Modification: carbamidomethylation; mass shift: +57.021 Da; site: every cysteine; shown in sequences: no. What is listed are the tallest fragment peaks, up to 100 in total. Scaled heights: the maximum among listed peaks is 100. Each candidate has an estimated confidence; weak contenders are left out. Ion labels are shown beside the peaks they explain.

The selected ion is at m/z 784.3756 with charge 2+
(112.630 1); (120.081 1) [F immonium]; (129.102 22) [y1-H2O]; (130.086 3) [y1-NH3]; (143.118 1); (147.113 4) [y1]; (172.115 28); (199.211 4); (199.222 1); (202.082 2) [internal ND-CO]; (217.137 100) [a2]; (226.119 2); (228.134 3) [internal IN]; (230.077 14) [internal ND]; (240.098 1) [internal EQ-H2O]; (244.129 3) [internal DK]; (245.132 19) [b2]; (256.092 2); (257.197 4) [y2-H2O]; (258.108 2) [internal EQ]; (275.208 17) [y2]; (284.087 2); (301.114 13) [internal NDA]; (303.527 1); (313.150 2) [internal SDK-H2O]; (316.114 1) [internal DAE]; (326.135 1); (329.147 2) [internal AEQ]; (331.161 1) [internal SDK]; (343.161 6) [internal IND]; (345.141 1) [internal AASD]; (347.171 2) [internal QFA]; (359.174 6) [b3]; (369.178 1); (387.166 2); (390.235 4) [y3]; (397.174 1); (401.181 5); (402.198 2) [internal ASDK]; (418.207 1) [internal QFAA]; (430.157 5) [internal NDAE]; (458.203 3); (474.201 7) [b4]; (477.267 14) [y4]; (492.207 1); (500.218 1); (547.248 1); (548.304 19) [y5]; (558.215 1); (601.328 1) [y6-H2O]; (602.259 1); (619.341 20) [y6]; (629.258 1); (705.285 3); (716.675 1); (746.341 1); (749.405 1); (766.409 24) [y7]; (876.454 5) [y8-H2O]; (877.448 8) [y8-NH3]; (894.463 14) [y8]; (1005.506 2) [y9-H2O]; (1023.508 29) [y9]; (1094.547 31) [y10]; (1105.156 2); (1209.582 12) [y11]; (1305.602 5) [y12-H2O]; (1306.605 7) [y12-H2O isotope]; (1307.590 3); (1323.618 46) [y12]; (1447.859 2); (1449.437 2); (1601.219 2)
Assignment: MINDAEQFAASDKK
Assignment confidence: high
Mods: none; Molecular formula: C66H106N18O24S; Theoretical neutral mass: 1566.7348 Da; Explained intensity: 86%; Bond coverage: 12 of 13; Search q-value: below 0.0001; Protein match: Putative heat shock protein 70 (Hsp70) (G4V910); Species: Schistosoma mansoni; Observed mass: 1566.737 Da; Order taken from the database: M1-I2

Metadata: The analysed material came from Schistosoma mansoni. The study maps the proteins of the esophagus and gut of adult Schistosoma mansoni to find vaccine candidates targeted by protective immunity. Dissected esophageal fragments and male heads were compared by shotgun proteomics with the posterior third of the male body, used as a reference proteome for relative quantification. Sample details: material: esophageal fragment; time: adult, 45 days after mouse infection. Digestion of the proteins employed trypsin.